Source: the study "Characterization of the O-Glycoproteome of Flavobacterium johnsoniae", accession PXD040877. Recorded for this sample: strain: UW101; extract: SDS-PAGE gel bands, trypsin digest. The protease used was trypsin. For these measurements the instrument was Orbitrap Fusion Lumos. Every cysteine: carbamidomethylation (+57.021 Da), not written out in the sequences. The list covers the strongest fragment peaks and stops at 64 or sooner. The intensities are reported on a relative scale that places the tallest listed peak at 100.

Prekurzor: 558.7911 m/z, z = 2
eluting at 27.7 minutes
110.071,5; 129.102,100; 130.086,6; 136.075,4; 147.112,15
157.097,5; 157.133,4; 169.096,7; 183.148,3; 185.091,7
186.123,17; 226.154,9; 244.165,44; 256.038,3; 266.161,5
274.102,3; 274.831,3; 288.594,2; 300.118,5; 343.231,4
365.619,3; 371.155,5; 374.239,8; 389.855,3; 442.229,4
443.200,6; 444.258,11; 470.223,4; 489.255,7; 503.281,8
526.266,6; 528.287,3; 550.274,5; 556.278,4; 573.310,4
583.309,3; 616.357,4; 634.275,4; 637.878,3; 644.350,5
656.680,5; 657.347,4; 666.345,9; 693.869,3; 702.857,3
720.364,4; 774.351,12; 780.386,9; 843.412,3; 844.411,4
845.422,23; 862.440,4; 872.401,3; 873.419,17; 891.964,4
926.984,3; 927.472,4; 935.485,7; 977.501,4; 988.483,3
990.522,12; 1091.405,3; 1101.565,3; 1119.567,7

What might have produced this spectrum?
NDGRIW[+31.9898]VPK
Estimated probability: 90%

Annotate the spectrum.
[(129.10, "y1-H2O"), (130.09, "y1-NH3"), (147.11, "y1"), (226.15, "y2-H2O"), (244.17, "y2"), (343.23, "y3"), (443.20, "b4"), (444.26, "y7^2"), (528.29, "a5"), (550.27, "precursor-NH3^2"), (556.28, "b5"), (774.35, "b6"), (845.42, "a7"), (873.42, "b7")]